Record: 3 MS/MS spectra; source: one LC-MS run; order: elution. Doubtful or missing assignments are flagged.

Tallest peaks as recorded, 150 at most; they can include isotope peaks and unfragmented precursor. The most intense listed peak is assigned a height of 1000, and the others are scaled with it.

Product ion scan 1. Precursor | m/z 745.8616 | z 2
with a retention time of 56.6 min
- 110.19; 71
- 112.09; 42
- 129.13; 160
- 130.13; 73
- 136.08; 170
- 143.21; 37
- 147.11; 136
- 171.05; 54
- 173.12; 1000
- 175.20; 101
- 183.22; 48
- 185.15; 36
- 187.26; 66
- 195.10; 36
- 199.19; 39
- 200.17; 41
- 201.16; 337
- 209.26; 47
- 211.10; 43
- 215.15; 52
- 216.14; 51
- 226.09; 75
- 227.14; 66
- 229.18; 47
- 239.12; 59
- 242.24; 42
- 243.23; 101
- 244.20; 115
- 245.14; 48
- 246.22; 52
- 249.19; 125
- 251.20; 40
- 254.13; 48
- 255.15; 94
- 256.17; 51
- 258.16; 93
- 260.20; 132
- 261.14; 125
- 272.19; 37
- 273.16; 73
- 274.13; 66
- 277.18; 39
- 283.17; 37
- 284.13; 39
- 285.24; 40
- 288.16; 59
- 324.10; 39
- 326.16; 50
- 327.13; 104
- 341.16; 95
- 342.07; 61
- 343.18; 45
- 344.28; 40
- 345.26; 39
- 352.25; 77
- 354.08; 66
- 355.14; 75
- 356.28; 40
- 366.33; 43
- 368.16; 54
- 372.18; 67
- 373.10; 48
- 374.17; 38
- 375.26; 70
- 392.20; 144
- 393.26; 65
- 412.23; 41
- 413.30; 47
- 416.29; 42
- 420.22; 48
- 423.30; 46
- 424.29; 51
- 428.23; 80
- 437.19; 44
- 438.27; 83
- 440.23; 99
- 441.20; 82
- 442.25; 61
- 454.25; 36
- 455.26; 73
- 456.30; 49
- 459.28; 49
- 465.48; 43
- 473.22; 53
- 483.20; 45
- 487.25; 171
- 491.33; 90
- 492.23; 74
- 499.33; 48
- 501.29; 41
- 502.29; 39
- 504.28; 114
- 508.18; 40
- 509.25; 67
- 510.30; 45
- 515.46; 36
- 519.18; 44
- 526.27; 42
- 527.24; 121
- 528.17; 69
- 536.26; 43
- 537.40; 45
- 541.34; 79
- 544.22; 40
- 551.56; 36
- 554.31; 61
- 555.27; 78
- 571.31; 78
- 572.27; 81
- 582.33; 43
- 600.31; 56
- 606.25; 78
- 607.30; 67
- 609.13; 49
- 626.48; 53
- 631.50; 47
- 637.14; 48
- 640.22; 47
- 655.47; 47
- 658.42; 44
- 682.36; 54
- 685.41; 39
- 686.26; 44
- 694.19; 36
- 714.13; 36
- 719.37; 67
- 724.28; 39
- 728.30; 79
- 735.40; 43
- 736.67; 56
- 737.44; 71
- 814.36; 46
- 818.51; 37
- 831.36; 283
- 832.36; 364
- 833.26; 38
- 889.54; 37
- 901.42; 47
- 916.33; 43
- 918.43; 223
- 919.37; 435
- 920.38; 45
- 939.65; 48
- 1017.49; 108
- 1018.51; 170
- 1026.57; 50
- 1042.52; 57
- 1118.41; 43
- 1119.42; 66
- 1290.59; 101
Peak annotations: y1 at 147.11, y2 at 261.14, y3 at 392.20, y4 at 491.33, y5 at 606.25, y6 at 735.40, y7 at 832.36, y8 at 919.37, y9 at 1018.51, y12 at 1290.59, b2 at 201.16, b3 at 258.16, b4 at 372.18, b6 at 572.27, y1-18 at 129.13, y2-18 at 243.23, y2-17 at 244.20, y7-18 at 814.36, y8-18 at 901.42, b4-18 at 354.08, b4-17 at 355.14, b5-18 at 455.26, b6-18 at 554.31, b6-17 at 555.27, a2 at 173.12, y7 13C at 833.26, y8 13C at 920.38
Suggested sequence: SIGNTVSPQ(+0.98)DVMNK
Confidence in the match: 0.95
Precursor neutral mass: 1489.709 Da | Stretches of unproven order: S1-I2

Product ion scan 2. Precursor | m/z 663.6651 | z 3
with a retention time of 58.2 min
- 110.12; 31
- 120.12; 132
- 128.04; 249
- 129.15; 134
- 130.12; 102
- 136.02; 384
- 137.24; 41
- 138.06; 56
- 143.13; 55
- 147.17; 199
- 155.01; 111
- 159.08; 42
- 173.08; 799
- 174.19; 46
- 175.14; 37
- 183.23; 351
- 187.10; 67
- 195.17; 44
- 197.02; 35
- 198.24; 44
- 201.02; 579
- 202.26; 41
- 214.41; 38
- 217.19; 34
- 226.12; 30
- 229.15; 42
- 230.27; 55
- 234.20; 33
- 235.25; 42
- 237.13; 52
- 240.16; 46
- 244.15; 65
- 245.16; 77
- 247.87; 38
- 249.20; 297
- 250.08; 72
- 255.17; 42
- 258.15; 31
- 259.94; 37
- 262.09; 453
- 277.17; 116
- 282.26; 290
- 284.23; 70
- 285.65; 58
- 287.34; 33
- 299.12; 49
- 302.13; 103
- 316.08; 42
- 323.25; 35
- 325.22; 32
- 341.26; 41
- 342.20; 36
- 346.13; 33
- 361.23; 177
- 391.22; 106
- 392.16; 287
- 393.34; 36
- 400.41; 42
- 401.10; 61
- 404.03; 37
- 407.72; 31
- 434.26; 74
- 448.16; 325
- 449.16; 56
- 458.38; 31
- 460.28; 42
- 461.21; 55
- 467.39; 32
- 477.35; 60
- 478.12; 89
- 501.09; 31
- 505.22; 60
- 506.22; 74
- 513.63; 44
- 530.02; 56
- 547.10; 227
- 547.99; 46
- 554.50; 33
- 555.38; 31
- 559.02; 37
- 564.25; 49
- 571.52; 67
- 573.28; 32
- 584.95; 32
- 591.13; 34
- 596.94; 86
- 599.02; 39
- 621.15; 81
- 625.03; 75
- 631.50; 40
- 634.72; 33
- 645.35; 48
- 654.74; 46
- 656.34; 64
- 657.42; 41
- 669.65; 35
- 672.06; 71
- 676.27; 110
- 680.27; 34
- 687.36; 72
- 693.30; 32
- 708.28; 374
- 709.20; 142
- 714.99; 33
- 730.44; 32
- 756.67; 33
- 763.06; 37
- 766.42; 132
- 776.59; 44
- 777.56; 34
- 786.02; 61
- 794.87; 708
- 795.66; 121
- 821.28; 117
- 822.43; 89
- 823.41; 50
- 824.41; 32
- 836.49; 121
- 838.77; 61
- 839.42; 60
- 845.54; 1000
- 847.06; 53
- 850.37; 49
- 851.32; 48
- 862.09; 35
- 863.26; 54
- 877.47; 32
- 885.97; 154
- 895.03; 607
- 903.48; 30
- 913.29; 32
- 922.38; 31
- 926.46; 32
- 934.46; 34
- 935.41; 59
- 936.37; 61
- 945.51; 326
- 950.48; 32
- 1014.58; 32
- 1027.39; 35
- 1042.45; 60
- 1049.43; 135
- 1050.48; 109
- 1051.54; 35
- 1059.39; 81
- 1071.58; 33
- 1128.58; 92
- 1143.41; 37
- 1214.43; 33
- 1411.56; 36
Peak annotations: nothing assigned
Suggested sequence: no reliable match
Precursor neutral mass: 1987.973 Da

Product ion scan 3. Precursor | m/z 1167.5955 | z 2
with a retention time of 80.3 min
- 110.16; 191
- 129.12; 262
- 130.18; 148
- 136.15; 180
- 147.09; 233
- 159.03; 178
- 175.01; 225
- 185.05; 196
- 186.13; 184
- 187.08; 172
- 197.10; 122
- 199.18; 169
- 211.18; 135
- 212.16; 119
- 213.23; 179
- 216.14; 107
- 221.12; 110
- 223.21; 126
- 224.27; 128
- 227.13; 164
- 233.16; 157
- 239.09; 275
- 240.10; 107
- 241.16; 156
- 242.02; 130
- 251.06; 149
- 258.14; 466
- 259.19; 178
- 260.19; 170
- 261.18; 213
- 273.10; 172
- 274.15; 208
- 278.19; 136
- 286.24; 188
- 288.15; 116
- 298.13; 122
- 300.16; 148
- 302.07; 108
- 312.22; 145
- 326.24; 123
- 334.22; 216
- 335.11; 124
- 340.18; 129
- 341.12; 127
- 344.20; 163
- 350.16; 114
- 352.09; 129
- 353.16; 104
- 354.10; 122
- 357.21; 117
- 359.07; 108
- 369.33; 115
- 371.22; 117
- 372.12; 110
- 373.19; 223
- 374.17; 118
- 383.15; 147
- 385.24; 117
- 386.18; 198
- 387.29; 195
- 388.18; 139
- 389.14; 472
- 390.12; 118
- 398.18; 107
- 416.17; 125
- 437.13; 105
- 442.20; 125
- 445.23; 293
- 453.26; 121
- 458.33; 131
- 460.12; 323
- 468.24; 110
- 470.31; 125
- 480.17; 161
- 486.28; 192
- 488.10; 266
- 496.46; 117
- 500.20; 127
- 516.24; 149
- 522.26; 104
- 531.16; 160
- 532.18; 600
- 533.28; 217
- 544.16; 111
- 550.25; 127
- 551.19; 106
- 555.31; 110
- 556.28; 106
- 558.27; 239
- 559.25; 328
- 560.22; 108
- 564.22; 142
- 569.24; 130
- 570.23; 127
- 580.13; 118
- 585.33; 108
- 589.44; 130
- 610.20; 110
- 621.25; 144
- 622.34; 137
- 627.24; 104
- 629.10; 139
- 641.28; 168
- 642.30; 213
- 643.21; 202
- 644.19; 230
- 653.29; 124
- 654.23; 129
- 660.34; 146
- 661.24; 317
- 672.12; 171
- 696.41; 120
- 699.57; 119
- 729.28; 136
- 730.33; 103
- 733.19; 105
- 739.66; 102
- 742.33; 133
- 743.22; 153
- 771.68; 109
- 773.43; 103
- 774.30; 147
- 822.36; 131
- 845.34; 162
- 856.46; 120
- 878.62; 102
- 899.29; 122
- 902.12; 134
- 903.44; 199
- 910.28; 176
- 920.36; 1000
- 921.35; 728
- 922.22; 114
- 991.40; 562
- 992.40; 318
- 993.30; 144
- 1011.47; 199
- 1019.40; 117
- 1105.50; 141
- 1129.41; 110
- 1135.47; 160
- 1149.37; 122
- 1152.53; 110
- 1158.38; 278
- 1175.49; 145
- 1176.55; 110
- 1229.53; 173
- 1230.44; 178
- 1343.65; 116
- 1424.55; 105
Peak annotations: y1 at 147.09, y4 at 445.23, y5 at 532.18, y6 at 660.34, y8 at 920.36, y9 at 991.40, y11 at 1175.49, b2 at 286.24, b3 at 373.19, b4 at 488.10, b5 at 559.25, b6 at 672.12, b7 at 773.43, b8 at 910.28, b9 at 1011.47, b11 at 1229.53, b6-18 at 654.23, a2 at 258.14, a4 at 460.12, a5 at 531.16, a6 at 644.19, imm. H at 110.16, imm. Y at 136.15, y5 13C at 533.28, b5 13C at 560.22, y8 13C at 921.35, y9 13C at 992.40, y11 13C at 1176.55
Suggested sequence: WVSDAITHTFALAPYQSGQIK with an M+1 precursor
Confidence in the match: 0.80
Alternative assignments: WVSDAITHTFALAPYQ(+0.98)SGQIK (confidence 0.05); something else (confidence 0.15)
Taxon: Salmonella phage | Precursor neutral mass: 2333.176 Da (M+1 peak)

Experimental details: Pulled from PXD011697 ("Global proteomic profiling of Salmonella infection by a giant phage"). The sample under study is from Salmonella phage SPN3US. The sample: material: cells; medium: M9CA medium with glucose. Protease used: trypsin. What were the spectra measured on? Orbitrap Fusion Lumos. Fragment tolerance: 0.5 m/z.